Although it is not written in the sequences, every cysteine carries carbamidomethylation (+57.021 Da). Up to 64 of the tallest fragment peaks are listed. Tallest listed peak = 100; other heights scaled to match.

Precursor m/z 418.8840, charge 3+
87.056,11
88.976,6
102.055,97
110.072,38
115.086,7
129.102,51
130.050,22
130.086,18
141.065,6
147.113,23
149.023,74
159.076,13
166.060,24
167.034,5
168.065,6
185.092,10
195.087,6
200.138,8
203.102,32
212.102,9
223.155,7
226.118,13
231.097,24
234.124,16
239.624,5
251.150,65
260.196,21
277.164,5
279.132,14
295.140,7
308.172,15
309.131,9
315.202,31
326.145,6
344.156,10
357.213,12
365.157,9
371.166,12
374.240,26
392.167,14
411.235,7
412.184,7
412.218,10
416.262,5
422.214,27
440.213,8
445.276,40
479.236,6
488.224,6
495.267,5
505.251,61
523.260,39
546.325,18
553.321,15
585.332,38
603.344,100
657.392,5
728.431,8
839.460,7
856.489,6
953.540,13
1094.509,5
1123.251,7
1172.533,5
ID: IHGNTEGTANLK
P(correct): 0.99
Alternatives: nothing close
Theoretical neutral mass: 1253.6364 Da
Mass error: -5.0 ppm
Intensity explained: 61%
Measured neutral mass: 1253.630 Da
Assigned peaks: 87.056 is immonium N; 102.055 is immonium E; 110.072 is immonium H; 129.102 is y1-H2O; 130.086 is y1-NH3; 141.065 is internal GT-H2O; 147.113 is y1; 159.076 is internal GT; 195.087 is internal HG; 223.155 is a2; 251.150 is b2; 260.196 is y2; 308.172 is b3; 309.131 is internal HGN; 344.156 is internal GTAN; 357.213 is y3-NH3; 374.240 is y3; 422.214 is b4; 445.276 is y4; 495.267 is a5; 505.251 is b5-H2O; 523.260 is b5; 546.325 is y5; 585.332 is y6-H2O; 603.344 is y6
Further peaks fit a co-eluting peptide: TEAPQADVKPAK, charge 3, m/z 418.89; its peaks: 231.097 is b2; 315.202 is y3; 657.392 is y6; 728.431 is y7; 856.489 is y8; 953.540 is y9

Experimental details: Sample origin: Schistosoma mansoni. The sample: material: esophageal fragment of adult worm; time: adult, 45 days after mouse infection. Cleavage enzyme: trypsin. The data come from Q Exactive HF.